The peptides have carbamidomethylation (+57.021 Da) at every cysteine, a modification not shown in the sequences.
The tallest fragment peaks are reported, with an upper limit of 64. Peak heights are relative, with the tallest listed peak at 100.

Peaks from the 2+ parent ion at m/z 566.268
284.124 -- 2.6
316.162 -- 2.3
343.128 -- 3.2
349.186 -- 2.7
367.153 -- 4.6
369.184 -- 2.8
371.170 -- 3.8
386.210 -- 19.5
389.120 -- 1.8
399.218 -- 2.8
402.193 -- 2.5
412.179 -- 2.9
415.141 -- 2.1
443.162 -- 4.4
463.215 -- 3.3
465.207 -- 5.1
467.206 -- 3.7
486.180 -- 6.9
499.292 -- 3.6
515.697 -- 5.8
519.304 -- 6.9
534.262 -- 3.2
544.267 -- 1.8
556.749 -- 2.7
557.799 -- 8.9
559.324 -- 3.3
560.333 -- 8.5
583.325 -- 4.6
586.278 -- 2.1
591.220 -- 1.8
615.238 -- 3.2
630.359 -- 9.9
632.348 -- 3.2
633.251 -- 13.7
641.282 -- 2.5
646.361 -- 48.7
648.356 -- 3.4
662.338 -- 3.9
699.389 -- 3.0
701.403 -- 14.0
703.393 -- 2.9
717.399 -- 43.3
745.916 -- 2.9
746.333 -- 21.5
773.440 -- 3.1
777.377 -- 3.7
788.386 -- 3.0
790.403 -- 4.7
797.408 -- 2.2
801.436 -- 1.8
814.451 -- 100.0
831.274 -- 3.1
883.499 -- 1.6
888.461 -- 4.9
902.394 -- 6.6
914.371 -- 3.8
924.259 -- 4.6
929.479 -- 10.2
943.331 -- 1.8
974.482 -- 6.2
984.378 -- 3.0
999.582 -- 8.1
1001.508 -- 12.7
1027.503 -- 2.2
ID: DSDPAFIPNR
How sure: high
Not ruled out: n/a
Modified residues: none; Formula: C49H74N14O17; Calculated monoisotopic mass: 1130.5356 Da; Bond coverage: 6 of 9; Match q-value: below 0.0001; Species: Periconia digitata; Neutral mass: 1130.521 Da
Peak assignments:
* 814.451 = y7+
* 646.361 = y5+
* 717.399 = y6+
* 746.333 = b7+
* 386.210 = y3+
* 633.251 = b6+
* 929.479 = y8+
* 486.180 = b5+
* 499.292 = y4+
* 615.238 = b6-H2O+
* 369.184 = y3-NH3+
* 399.218 = y7-NH3++
* 284.124 = internal DPA
* 316.162 = internal PAF
* 415.141 = b4+

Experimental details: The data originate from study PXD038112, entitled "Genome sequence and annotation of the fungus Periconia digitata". Sample organism: Periconia digitata. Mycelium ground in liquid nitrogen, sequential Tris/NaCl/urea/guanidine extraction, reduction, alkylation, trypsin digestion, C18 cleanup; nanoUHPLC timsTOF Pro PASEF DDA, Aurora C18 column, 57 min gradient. Sample details: strain: Y3 (CNCM I-4278); material: mycelium. Protease for the digest: trypsin. Acquired on timsTOF Pro.